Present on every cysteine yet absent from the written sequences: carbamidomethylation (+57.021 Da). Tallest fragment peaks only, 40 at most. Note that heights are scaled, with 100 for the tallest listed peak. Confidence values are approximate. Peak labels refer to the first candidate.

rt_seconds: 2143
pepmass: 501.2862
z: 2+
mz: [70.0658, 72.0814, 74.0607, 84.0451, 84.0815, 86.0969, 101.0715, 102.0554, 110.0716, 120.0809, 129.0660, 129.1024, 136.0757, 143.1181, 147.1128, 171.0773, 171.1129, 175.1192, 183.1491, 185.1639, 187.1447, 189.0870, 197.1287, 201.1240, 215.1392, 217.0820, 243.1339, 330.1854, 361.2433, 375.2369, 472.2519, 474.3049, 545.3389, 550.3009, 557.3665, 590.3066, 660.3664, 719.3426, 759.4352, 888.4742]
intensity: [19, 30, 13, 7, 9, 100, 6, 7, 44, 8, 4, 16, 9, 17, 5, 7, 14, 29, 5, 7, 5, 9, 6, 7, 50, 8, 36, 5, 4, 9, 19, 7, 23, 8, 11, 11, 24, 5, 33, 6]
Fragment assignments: V immonium at 72.0814 | T immonium at 74.0607 | E-H2O immonium at 84.0451 | L/I immonium at 86.0969 | E immonium at 102.0554 | int AV-CO at 143.1181 | int AV at 171.1129 | y1 at 175.1192 | int VT at 201.1240 | a2 at 215.1392 | b2 at 243.1339 | y3 at 375.2369 | y4 at 474.3049 | y5 at 545.3389 | y6 at 660.3664 | y7 at 759.4352 | y8 at 888.4742
Sequence: LEVDAVTVR [confident, 99%]
Molecular formula: C43H76N12O15
Calculated mass: 1000.5553 Da
Error: +2.5 ppm
Intensity explained: 64%
Backbone bonds with an ion: 7 of 8
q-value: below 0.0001

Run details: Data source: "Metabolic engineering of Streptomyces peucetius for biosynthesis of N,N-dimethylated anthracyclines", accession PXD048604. Taxonomy: Streptomyces peucetius subsp. caesius. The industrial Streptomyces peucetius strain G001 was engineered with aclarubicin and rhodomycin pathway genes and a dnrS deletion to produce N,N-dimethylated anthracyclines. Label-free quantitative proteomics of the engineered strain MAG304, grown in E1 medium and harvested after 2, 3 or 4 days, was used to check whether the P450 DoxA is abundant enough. The proteins had been digested by trypsin. Instrument: Q Exactive HF (fragmentation by HCD).